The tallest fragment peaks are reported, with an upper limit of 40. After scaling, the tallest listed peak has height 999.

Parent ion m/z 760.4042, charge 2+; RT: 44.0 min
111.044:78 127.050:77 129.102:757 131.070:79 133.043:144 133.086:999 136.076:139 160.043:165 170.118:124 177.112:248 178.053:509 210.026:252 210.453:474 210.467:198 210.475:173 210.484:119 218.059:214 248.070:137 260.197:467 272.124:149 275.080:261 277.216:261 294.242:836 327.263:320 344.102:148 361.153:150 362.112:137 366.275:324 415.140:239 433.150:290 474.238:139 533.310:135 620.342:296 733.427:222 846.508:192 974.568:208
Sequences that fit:
1. C[+57.0215]GGSAIQILSC[+57.0215]IKL (confidence 0.50)
2. C[+57.0215]GGSAIQIISC[+57.0215]IKL (confidence 0.50)
I/L variants: identical fragment masses.
Peak identities, assuming the first: 133.043 a(1)+, 218.059 b(2)+, 260.197 y(2)+, 275.080 b(3)+, 344.102 b(4)-H2O+, 361.153 internal LSC[+57.0215], 362.112 b(4)+, 415.140 b(5)-H2O+, 433.150 b(5)+, 474.238 internal ILSC[+57.0215], 533.310 y(4)+, 620.342 y(5)+, 733.427 y(6)+, 846.508 y(7)+, 974.568 y(8)+

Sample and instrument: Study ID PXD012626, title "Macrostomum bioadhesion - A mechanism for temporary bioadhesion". Organism of origin: Macrostomum lignano. The sample: strain: DV1; material: adhesive footprints. The proteins were cleaved with trypsin. MS instrument: Q Exactive | fragmentation: HCD.